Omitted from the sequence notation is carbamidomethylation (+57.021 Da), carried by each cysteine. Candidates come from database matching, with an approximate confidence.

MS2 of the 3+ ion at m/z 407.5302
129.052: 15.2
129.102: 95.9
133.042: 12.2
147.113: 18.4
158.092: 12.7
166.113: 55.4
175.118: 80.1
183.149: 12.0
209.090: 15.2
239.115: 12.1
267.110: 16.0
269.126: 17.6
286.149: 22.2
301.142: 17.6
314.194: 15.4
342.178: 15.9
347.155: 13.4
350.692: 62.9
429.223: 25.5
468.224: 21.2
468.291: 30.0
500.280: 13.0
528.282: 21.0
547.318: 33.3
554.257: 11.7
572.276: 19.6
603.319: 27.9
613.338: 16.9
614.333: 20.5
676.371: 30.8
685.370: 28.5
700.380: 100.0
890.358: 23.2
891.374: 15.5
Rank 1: ERLESCDRR
Confidence in the match: 99%
Molecular formula: C46H81N19O18S | Monoisotopic mass: 1219.5728 Da | Explained intensity: 35% | Backbone bonds with an ion: 4 of 8 | Organism: Rattus norvegicus | Measured neutral mass: 1219.569 Da | Stretches of unproven order: E1-R2, L3-E4, S5-D7
Ion assignments: [(133.042, "C(cam) immonium"), (158.092, "y1-NH3+"), (166.113, "y2++"), (175.118, "y1+"), (269.126, "b2-NH3+"), (286.149, "b2+"), (314.194, "y2-NH3+"), (347.155, "y5++"), (429.223, "y3-NH3+"), (468.224, "y7++"), (500.280, "a4+"), (528.282, "b4+"), (890.358, "b7+")]

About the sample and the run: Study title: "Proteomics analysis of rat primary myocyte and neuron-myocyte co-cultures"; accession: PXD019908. Sample: Rattus norvegicus. The study asks how sympathetic neurons affect cardiomyocyte network dynamics and conduction, using neonatal rat cardiomyocyte monocultures and sympathetic stellate neuron–cardiomyocyte co-cultures. Label-free proteomics compared co-cultures with myocyte monocultures. Only the co-culture runs are in this set. Proteins were proteolysed with trypsin. The mass spectrometer was Q Exactive.